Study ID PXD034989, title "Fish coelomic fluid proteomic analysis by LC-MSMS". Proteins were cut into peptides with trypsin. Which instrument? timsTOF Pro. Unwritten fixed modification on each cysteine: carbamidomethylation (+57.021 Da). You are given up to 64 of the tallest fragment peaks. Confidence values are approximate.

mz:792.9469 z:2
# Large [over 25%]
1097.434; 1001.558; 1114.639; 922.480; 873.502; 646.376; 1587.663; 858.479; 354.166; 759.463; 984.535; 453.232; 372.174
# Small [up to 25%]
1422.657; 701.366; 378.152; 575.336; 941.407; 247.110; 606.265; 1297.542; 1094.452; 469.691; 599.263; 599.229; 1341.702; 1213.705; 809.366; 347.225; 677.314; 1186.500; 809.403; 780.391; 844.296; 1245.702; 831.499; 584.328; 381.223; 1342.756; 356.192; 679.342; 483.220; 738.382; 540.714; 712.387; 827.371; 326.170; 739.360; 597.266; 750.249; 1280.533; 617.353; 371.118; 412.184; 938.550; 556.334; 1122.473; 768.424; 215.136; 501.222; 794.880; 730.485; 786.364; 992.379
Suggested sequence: ELEVLQNIADLTVK
Chance of being right: 99%
PTMs: none
Elemental formula: C70H121N17O24
Monoisotopic mass: 1583.8770 Da
Precursor error: +1.4 ppm
Share of listed intensity explained: 48%
Backbone bonds with an ion: 9 of 13
Measured neutral mass: 1583.879 Da
Peak annotations: a2 = 215.136, y3 = 347.225, b3-H2O = 354.166, int(LQN) = 356.192, b3 = 372.174, b4-H2O = 453.232, a5 = 556.334, y5 = 575.336, b5 = 584.328, y6 = 646.376, b6 = 712.387, y7 = 759.463, b7-NH3 = 809.403, y8 = 873.502, b8-NH3 = 922.480, y9-NH3 = 984.535, y9 = 1001.558, y10 = 1114.639, y11 = 1213.705, y12 = 1342.756